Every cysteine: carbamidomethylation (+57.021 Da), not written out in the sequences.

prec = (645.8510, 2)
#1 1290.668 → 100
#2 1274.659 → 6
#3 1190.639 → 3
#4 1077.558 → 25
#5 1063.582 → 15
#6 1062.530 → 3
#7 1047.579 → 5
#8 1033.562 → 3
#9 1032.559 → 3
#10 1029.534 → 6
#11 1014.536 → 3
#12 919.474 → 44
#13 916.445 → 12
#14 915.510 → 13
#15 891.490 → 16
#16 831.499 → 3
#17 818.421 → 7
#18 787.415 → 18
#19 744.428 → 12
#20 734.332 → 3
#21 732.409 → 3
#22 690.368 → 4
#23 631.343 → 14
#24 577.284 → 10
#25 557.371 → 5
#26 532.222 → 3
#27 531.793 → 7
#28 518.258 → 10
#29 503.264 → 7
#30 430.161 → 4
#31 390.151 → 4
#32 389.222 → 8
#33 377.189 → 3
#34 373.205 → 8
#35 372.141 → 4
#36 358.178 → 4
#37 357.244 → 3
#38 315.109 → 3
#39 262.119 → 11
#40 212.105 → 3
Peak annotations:
| m/z | ion |
|---|---|
| 357.24 | y_3 |
| 358.18 | b_3-H2O |
| 531.79 | y_9^2 |
| 734.33 | b_6 |
| 787.42 | y_7 |
| 915.51 | y_8 |
| 916.45 | b_8-H2O |
Best candidate: DIFKDDISIPK, 0.99
Modifications: none
Chemical formula: C59H95N13O19
Theoretical neutral mass: 1289.6867 Da
Precursor mass error: +0.6 ppm
Explained intensity: 14%
Backbone bonds with an ion: 5 of 10
Protein match: Uncharacterized protein (Fjoh_0079, A5FNU9)
Position in protein: 125-135
Apparently also in the isolation window: TLGEFIIENQK/2 at m/z 646.35, with y_4 518.26, y_7 891.49, y_9 1077.56, y_10 1190.64

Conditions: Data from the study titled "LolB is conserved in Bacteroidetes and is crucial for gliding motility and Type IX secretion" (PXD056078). Sample: Flavobacterium johnsoniae. Protease: trypsin. MS used: timsTOF Pro.